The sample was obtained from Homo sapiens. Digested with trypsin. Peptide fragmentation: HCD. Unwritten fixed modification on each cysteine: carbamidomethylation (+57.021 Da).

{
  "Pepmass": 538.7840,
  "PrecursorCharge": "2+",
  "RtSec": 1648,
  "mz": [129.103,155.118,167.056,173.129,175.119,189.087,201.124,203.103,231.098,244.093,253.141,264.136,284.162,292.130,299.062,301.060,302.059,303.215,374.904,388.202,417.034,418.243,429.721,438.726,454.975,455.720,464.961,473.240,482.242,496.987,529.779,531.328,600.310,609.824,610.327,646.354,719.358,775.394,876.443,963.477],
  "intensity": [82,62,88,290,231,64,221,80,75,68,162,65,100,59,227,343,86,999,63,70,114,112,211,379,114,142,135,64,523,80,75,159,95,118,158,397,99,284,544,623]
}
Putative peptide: ISTEDIN(deam)KR, high, 99%
Formula: C44H77N13O18; Precursor error: +2.3 ppm; Bond coverage: 8 of 8; Protein's organism: Homo sapiens; Observed mass: 1075.553 Da
Ion assignments:
175.119  y(1)
303.215  y(2)
418.243  y(3)
531.328  y(4)
646.354  y(5)
775.394  y(6)
388.202  y(6) 2+
876.443  y(7)
438.726  y(7) 2+
963.477  y(8)
482.242  y(8) 2+
201.124  b(2)
429.721  y(7)-H2O 2+
473.240  y(8)-H2O 2+
284.162  b(3)-H2O
173.129  a(2)
529.779  p-H2O 2+
189.087  int(ST)
203.103  int(TE-CO)
231.098  int(TE)